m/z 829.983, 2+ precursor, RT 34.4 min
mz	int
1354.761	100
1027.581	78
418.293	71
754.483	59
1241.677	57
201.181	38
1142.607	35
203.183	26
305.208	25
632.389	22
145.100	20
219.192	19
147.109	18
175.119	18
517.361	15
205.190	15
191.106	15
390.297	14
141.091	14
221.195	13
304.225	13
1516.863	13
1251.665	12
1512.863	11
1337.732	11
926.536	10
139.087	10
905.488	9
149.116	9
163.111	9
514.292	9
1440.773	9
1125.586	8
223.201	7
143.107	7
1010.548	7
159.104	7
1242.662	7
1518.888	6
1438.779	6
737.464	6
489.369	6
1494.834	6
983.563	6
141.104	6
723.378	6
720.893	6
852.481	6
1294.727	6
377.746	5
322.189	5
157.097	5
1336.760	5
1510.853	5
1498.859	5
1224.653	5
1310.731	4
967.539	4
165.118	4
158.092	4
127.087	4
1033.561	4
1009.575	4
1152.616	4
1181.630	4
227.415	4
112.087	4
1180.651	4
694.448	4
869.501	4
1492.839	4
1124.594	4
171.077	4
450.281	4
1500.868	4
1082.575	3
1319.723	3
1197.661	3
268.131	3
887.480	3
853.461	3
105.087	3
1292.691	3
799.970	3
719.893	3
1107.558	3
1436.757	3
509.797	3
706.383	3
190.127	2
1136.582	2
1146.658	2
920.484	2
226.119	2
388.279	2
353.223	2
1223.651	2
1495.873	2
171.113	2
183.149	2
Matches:
#1 (itraq8)-LVDTGDK(itraq8)FR, probability 99%
Modified residues: an iTRAQ 8-plex tag on the N-terminus and an iTRAQ 8-plex tag on K7
Formula: C60[13C]14H123N19[15N]2O21
Explained intensity: 43%
Bond coverage: 8 of 8
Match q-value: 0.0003
Protein match: Spectrin beta chain (SPTBN1, A0A8C2XT25)
Precursor neutral mass: 1657.951 Da
Peak annotations: imm. R-17 at 112.09; y_1-17 at 158.09; y_1 at 175.12; y_2 at 322.19; a_1 at 390.30; b_1 at 418.29; a_2 at 489.37; y_6(2+) at 514.29; b_2 at 517.36; b_3 at 632.39; y_3-17 at 737.46; y_3 at 754.48; y_4-17 at 852.48; y_4 at 869.50; b_6-18 at 887.48; b_6 at 905.49; y_5 at 926.54; y_6-18 at 1009.58; y_6-17 at 1010.55; y_6 at 1027.58; y_7-18 at 1124.59; y_7-17 at 1125.59; y_7 at 1142.61; y_8-18 at 1223.65; y_8-17 at 1224.65; y_8 at 1241.68

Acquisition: Taxon: Capra hircus. The sample: strain: Anhui white goat; material: ovary; itraq mix: prepubertal and pubertal ovaries. Enzymatic digestion was performed using trypsin. Measurements were performed with Q Exactive HF as the instrument.